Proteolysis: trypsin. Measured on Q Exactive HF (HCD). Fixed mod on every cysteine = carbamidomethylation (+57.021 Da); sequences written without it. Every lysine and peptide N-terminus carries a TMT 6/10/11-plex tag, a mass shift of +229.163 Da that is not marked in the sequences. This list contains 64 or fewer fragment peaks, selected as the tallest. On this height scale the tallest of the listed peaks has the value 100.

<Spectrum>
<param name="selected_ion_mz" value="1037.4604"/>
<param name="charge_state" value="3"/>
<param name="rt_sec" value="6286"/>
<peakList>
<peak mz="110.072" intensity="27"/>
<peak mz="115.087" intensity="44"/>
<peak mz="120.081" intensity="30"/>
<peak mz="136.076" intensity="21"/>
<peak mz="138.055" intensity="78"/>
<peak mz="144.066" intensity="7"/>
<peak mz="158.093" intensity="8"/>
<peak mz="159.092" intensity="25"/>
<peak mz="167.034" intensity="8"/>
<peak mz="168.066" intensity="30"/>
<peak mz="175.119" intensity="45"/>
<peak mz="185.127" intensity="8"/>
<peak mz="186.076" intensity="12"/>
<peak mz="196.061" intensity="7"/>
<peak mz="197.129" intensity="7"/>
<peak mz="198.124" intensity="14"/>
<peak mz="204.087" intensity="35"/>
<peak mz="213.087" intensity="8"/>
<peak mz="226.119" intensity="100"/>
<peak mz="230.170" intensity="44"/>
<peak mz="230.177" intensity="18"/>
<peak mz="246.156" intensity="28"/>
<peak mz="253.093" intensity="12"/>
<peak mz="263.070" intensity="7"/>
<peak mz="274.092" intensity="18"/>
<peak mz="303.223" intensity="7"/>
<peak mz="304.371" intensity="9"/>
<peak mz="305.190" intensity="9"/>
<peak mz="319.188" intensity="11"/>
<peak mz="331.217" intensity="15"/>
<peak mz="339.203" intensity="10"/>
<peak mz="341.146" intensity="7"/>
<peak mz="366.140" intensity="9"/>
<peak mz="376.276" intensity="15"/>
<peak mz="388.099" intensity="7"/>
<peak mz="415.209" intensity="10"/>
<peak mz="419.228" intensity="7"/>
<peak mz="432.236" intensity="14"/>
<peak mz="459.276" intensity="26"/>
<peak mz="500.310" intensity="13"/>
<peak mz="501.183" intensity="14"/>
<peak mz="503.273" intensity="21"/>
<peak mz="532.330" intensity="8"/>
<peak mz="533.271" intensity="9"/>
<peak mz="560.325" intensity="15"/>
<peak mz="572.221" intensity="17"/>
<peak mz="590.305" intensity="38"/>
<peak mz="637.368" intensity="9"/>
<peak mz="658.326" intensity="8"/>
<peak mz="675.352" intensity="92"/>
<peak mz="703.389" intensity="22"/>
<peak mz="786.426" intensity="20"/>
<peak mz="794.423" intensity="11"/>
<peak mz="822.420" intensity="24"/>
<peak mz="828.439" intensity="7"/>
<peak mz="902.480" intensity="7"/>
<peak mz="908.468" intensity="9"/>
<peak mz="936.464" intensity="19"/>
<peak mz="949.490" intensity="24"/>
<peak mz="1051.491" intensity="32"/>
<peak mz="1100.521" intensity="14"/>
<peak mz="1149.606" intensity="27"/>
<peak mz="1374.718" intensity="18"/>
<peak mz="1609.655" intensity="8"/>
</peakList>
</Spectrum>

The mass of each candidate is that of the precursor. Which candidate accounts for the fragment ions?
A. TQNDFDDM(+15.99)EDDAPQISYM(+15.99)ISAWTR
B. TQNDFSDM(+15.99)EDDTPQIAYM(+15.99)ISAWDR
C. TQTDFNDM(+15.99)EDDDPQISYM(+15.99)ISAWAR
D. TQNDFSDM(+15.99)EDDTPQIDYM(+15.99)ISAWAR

Selected: C, TQTDFNDM(+15.99)EDDDPQISYM(+15.99)ISAWAR.

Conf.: high
Fragment matches: immonium F = 120.08, immonium Y = 136.08, y1-NH3+ = 158.09, immonium W = 159.09, y1+ = 175.12, internal PQ-CO = 198.12, internal DP = 213.09, internal PQ = 226.12, whole tag = 230.17, y2+ = 246.16, internal DM(+15.99) = 263.07, a1+ = 303.22, b1+ = 331.22, internal PQI = 339.20, internal DPQ = 341.15, y3-NH3+ = 415.21, y3+ = 432.24, b2+ = 459.28, y4+ = 503.27, a3+ = 532.33, b3+ = 560.33, y5+ = 590.31, b4-NH3+ = 658.33, b4+ = 675.35, y6+ = 703.39, y7-CH4SO+ = 786.43, a5+ = 794.42, b5+ = 822.42, a6+ = 908.47, b6+ = 936.46, y8-CH4SO+ = 949.49, b7+ = 1051.49, y9+ = 1100.52, y10-CH4SO+ = 1149.61, y12-CH4SO+ = 1374.72